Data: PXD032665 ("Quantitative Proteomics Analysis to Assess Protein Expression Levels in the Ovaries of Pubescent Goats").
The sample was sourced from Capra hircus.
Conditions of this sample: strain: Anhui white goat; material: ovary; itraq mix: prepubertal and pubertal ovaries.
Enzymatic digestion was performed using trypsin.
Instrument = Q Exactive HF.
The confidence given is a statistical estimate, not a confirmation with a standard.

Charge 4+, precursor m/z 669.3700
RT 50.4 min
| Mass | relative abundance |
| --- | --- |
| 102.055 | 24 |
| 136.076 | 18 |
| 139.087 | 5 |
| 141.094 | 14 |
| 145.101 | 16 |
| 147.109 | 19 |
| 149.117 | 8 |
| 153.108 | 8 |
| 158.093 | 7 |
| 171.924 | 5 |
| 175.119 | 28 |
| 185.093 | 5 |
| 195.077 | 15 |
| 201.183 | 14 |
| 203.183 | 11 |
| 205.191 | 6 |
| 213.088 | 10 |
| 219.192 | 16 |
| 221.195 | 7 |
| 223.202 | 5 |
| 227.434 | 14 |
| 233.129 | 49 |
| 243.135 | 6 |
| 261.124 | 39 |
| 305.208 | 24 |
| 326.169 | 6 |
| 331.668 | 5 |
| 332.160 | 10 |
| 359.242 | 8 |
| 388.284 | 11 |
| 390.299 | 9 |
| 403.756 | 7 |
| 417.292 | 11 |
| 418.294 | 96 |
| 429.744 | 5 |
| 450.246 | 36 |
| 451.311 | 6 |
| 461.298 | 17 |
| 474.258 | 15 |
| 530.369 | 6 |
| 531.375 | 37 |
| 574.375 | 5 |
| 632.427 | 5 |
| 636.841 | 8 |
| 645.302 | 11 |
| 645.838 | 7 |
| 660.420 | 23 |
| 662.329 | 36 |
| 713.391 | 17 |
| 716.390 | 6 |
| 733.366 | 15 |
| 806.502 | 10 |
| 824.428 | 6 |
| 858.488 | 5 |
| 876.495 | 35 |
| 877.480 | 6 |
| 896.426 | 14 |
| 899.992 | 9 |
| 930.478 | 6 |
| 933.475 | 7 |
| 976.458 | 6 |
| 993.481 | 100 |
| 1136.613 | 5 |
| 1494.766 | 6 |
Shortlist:
  [+304.2054]-LLETDPYLK[+304.2054]PYAPDFQR: firm
Mods: an iTRAQ 8-plex tag on the N-terminus and an iTRAQ 8-plex tag on K9
Theoretical neutral mass: 2673.4628 Da
Precursor error: -4.4 ppm
Backbone bonds with an ion: 12 of 16
Precursor neutral mass: 2673.451 Da
Order not fixed by the main ion series: T4-D5, P6-Y7, P13-D14, F15-Q16
Peak annotations:
* 175.119 = y1 +R
* 450.246 = y3 +FQ
* 662.329 = y5 +PD
* 331.668 = y5(2+)
* 733.366 = y6 +A
* 896.426 = y7 +Y
* 993.481 = y8 +P
* 713.391 = y9(2+) +K[+304.2054]
* 899.992 = y12(2+) +PYL
* 418.294 = b1 +[+304.2054]-L
* 531.375 = b2 +L
* 660.420 = b3 +E
* 876.495 = b5 +TD
* 1136.613 = b7 +PY
* 158.093 = y1-NH3
* 645.302 = y5-NH3
* 976.458 = y8-NH3
* 858.488 = b5-H2O
* 390.299 = a1
* 632.427 = a3
* 185.093 = internal DP-CO
* 213.088 = internal DP
* 233.129 = internal PY-CO
* 243.135 = internal LE
* 261.124 = internal PY
* 332.160 = internal PYA
* 806.502 = internal PYLK[+304.2054]
* 102.055 = Imm-E
* 136.076 = Imm-Y